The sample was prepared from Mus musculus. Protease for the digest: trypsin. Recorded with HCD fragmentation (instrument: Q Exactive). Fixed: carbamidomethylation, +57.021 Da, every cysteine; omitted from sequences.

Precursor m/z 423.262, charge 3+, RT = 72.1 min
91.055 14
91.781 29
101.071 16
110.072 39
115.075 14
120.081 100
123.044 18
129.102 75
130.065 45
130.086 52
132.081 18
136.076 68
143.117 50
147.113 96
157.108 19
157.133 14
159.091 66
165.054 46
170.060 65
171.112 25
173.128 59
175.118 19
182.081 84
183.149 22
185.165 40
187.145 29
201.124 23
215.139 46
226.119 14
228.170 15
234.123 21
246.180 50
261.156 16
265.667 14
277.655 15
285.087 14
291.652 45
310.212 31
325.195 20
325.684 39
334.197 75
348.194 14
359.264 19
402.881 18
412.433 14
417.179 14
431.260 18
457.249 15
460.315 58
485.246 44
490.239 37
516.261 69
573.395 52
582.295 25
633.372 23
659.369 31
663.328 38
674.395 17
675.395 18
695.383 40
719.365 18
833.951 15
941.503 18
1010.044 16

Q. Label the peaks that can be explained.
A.
- 101.071: immonium Q
- 129.102: y1-H2O
- 130.086: y1-NH3
- 147.113: y1
- 228.170: y2-H2O
- 234.123: b4-H2O^2
- 246.180: y2
- 291.652: b5^2
- 348.194: b6^2
- 359.264: y3
- 457.249: a4
- 460.315: y4
- 485.246: b4
- 573.395: y5
- 582.295: b5
- 695.383: b6

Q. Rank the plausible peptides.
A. AQREPLLTLVK, 0.99

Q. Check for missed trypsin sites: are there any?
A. 1, on the C-terminal side of R3.

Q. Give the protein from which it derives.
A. 26S proteasome non-ATPase regulatory subunit 2 (Psmd2, Q8VDM4), residues 179 to 189.

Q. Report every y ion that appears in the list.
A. y1, y2, y3, y4 and y5.

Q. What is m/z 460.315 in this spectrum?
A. m/z 460.315 corresponds to y4, i.e. the last 4 residues (TLVK), charge 1+.